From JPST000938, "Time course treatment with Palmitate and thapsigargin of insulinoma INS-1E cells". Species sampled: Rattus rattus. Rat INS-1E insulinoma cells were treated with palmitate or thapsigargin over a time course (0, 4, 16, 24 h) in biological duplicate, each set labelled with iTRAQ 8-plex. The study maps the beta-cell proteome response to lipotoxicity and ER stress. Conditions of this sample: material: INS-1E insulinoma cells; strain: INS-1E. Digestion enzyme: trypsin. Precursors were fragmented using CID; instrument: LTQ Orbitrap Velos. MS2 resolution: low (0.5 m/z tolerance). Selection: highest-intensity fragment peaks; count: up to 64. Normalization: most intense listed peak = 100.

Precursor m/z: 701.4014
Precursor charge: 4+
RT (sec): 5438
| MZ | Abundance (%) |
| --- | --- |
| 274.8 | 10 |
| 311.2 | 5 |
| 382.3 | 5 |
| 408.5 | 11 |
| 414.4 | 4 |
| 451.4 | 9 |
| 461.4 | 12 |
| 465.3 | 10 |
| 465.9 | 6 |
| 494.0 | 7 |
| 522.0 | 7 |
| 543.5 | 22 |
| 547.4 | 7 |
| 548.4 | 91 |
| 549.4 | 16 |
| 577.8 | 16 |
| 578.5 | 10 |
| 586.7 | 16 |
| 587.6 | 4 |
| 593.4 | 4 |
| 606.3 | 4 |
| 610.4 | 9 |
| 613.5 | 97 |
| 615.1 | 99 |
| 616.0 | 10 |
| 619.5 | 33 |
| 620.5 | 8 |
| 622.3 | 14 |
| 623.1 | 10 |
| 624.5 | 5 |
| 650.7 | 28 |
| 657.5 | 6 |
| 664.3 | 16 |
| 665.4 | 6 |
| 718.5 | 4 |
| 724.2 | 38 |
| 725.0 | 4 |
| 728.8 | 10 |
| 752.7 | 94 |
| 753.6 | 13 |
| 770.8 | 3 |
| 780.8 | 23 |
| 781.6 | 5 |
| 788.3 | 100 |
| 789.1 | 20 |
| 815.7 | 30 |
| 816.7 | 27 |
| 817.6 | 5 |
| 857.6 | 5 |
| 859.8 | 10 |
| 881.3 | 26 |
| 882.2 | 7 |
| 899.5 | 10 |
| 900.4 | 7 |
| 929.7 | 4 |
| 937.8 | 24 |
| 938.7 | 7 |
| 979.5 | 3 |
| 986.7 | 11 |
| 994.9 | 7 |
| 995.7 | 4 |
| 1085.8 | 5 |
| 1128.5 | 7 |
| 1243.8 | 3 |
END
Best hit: (itraq8)-GVPVAEEVSALFAGELNPVAPK(itraq8), near certain
PTMs: an iTRAQ 8-plex tag on the N-terminus and an iTRAQ 8-plex tag on K22; Chemical formula: C114[13C]14H208N30[15N]2O37; Calculated mass: 2801.5789 Da; Mass error: -0.8 ppm; Share of listed intensity explained: 66%; Bonds covered: 16 of 21; From protein: AP-3 complex subunit delta-1 (Ap3d1, F7F0K5); Residues the ladder does not order: G1-V2, P3-V4, A5-E6, S9-A10, G14-E15
Explained peaks: 451.4 = y(1); 548.4 = y(2); 274.8 = y(2) 2+; 619.5 = y(3); 718.5 = y(4); 815.7 = y(5); 408.5 = y(5) 2+; 929.7 = y(6); 465.3 = y(6) 2+; 522.0 = y(7) 2+; 615.1 = y(9) 2+; 650.7 = y(10) 2+; 724.2 = y(11) 2+; 780.8 = y(12) 2+; 859.8 = y(14) 2+; 461.4 = b(2); 657.5 = b(4); 857.6 = b(6); 986.7 = b(7); 1085.8 = b(8); 543.5 = b(8) 2+; 1243.8 = b(10); 752.7 = b(12) 2+; 788.3 = b(13) 2+; 881.3 = b(15) 2+; 937.8 = b(16) 2+; 994.9 = b(17) 2+; 549.4 = y(2) 13C; 620.5 = y(3) 13C